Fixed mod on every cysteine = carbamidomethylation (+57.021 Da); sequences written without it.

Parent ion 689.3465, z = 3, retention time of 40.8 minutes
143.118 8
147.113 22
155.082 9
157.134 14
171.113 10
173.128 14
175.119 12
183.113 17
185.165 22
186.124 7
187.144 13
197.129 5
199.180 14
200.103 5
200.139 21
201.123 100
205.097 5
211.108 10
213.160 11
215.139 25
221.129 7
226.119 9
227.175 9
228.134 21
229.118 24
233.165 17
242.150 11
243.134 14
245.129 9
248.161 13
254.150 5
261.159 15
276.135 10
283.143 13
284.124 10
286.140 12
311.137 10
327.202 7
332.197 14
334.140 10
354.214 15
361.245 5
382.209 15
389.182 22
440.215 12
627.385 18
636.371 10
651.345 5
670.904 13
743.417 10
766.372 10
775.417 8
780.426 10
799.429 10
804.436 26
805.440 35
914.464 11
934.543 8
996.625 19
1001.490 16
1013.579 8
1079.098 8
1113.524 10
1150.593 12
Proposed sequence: GGPGLGDIQAAQSDYFQLTK - strong
Elemental formula: C91H140N24O31 | Intensity explained: 13% | Backbone bonds with an ion: 8 of 19 | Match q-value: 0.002 | Precursor neutral mass: 2065.018 Da | Order taken from the database: G1-L5, G6-Q12, F16-Q17
Labelled peaks:
147.113: y_1
1001.490: y_8
354.214: a_5
382.209: b_5
248.161: y_2
914.464: y_7
799.429: y_6
636.371: y_5
361.245: y_3

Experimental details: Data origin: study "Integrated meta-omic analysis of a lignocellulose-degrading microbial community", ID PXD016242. Experimental condition: organism: SEM1b microbial consortium (Ruminiclostridium thermocellum, Coprothermobacter proteolyticus, Methanothermobacter thermautotrophicus and others); material: cells from culture; medium: spruce cellulose medium; time: 13 h. The digestion used trypsin. Data were collected with HCD fragmentation on Q Exactive.